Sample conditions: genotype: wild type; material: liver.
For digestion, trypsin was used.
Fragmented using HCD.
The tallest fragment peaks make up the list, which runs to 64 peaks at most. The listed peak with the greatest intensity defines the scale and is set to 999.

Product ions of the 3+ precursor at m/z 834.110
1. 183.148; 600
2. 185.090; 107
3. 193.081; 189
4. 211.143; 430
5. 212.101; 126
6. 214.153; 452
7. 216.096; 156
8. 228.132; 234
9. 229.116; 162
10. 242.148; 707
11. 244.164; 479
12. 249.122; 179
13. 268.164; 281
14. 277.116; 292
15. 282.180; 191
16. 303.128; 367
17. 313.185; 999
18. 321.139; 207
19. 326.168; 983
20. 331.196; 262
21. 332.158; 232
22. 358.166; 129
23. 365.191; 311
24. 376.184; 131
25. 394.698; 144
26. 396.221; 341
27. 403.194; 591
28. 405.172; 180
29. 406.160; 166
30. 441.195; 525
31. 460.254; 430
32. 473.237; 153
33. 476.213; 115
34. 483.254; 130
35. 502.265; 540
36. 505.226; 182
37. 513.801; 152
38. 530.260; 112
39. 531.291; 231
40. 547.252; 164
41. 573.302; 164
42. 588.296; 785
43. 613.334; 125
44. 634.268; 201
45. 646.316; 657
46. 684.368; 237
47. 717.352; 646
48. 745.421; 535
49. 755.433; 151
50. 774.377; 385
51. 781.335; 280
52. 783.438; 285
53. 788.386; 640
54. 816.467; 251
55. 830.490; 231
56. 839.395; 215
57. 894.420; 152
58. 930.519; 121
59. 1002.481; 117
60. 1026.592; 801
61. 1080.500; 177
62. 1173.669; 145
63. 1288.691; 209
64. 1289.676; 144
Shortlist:
* (+57.02)-IAAFADAAVDPIDFPLAPAYAVPK [favoured, 75%]
* anything else [outside chance, 25%]
Observed mass: 2499.308 Da
Peak assignments: b3 = 313.185 | int DPI = 326.168 | y10 = 1026.592 | b2 = 242.148 | b6 = 646.316 | b7 = 717.352 | b8 = 788.386 | int APAY = 403.194 | int PAYAV = 502.265 | y7 = 745.421 | int DPID = 441.195 | y2 = 244.164 | a2 = 214.153 | b4 = 460.254 | int AVP = 268.164 | y8 = 816.467 | int PAY = 332.158 | b5 = 531.291 | y12 = 1288.691 | int PLA = 282.180 | int AFAD = 405.172 | int PIDF = 473.237 | y10^2 = 513.801 | y11 = 1173.669 | int IDF = 376.184 | int PLAPAY = 613.334 | b10 = 1002.481